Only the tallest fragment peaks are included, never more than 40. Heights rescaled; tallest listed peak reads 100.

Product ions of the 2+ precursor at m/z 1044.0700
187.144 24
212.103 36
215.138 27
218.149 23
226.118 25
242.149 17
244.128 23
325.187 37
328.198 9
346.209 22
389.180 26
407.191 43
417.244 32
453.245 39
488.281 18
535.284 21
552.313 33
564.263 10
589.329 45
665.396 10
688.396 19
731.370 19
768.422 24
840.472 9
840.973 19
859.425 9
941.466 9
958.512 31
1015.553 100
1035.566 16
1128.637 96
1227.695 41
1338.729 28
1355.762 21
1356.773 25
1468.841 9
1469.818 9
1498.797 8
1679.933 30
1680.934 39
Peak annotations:
ion	m/z
internal-PN	212.103
y2+	218.149
b2-H2O+	226.118
internal-LQ	242.149
b2+	244.128
internal-PNL	325.187
y3-H2O+	328.198
y3+	346.209
b3-H2O+	389.180
b3+	407.191
y4+	417.244
internal-PNLQ	453.245
y5+	488.281
internal-PNLQV	552.313
y6+	589.329
internal-PNLQVI	665.396
y7+	688.396
b6+	731.370
y17++	840.472
y17++ isotope	840.973
b7+	859.425
b8-NH3+	941.466
y11+	1015.553
y12+	1128.637
y13+	1227.695
y14-NH3+	1338.729
y14+	1355.762
y14+ isotope	1356.773
y15+	1468.841
y17+	1679.933
y17+ isotope	1680.934
Sequence: DKYPNLQVIGGNVVTAAQAK via the M+1 peak
Estimated confidence: 0.90
Also possible: none in contention
Mods: none | Formula: C92H152N26O29 | Monoisotopic mass: 2085.1219 Da | Explained intensity: 84% | Cleavages seen: 13 of 19 | Source protein: Inosine-5'-monophosphate dehydrogenase 2 (IMPDH2, P12268) | Stretches of unproven order: D1-K2, P4-N5, G10-V13, A19-K20

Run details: Material from Homo sapiens was analysed. Proteins were proteolysed with trypsin. Fragmentation type: HCD.